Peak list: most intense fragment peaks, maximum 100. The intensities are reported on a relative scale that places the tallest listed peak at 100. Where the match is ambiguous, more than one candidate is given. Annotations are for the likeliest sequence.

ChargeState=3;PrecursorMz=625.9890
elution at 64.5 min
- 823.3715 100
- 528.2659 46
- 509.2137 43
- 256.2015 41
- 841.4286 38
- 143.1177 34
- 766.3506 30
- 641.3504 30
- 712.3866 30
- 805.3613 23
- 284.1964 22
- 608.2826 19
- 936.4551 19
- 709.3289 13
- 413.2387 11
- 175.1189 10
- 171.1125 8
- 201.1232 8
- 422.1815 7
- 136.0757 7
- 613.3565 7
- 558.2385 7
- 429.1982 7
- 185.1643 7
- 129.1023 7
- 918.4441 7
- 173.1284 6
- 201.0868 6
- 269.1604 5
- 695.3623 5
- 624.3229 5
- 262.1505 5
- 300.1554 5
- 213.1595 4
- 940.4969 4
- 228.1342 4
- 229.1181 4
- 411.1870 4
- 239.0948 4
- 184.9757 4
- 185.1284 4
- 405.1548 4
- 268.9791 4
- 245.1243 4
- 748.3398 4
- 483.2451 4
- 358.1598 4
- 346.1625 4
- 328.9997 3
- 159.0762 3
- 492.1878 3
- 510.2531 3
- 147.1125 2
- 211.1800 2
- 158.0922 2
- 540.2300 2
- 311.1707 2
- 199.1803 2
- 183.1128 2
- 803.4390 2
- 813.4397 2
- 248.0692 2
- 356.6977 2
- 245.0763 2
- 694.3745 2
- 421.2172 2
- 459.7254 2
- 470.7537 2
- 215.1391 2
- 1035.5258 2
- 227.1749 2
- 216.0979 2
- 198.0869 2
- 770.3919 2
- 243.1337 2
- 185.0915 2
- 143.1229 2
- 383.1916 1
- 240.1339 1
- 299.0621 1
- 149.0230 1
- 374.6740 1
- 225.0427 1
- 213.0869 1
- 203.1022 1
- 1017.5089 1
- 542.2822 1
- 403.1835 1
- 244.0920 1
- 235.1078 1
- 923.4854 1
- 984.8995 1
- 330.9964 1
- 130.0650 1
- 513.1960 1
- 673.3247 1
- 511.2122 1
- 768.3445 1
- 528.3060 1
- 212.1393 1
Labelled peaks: 143.1177 (a1+), 158.0922 (y1-NH3+), 159.0762 (int GT), 171.1125 (b1+), 173.1284 (int TV-CO), 175.1189 (y1+), 183.1128 (int TV-H2O), 185.1284 (int LA), 185.1643 (int VL-CO), 198.0869 (int GGT-H2O), 201.0868 (int AE), 201.1232 (int TV), 213.1595 (int VL), 215.1391 (int LE-CO), 216.0979 (int GGT), 228.1342 (int LGG), 229.1181 (int DL), 243.1337 (int LE), 245.0763 (int ED), 245.1243 (y2-NH3+), 248.0692 (int SC(+57.02)), 256.2015 (a2+), 262.1505 (y2+), 284.1964 (b2+), 300.1554 (int DLA), 346.1625 (y6-H2O++), 358.1598 (int LED), 374.6740 (y7-H2O++), 403.1835 (y8-H2O++), 405.1548 (y3-NH3+), 413.2387 (b3+), 422.1815 (y3+), 429.1982 (int EDLA), 459.7254 (y9-H2O++), 492.1878 (y4-NH3+), 509.2137 (y4+), 510.2531 (b4-H2O+), 528.2659 (b4+), 608.2826 (y5+), 613.3565 (a5+), 641.3504 (b5+), 694.3745 (b6-H2O+), 709.3289 (y6+), 712.3866 (b6+), 748.3398 (y7-H2O+), 766.3506 (y7+), 805.3613 (y8-H2O+), 813.4397 (a7+), 823.3715 (y8+), 841.4286 (b7+), 918.4441 (y9-H2O+), 936.4551 (y9+), 940.4969 (b8+), 1017.5089 (y10-H2O+), 1035.5258 (y10+)
Call: (+57.02)-LLEDLAEVLGGTVSC(+57.02)SR
ID confidence: 90%
Mods: carbamidomethylation on the N-terminus and carbamidomethylation on C15 | Precursor error: +2.3 ppm | Explained intensity: 86% | Cleavages seen: 16 of 16 | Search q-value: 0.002 | Taxon: Roseburia intestinalis | Neutral mass: 1874.945 Da | Stretches of unproven order: none

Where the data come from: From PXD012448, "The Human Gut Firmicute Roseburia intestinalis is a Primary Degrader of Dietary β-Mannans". The biological source of the sample is Roseburia intestinalis L1-82. Sample conditions: strain: L1-82; genome: PRJNA30005; medium: YCFA with 0.5% glucose; time: mid-exponential phase. Proteins were subjected to digestion with trypsin. Precursors were fragmented using HCD; instrument: Q Exactive.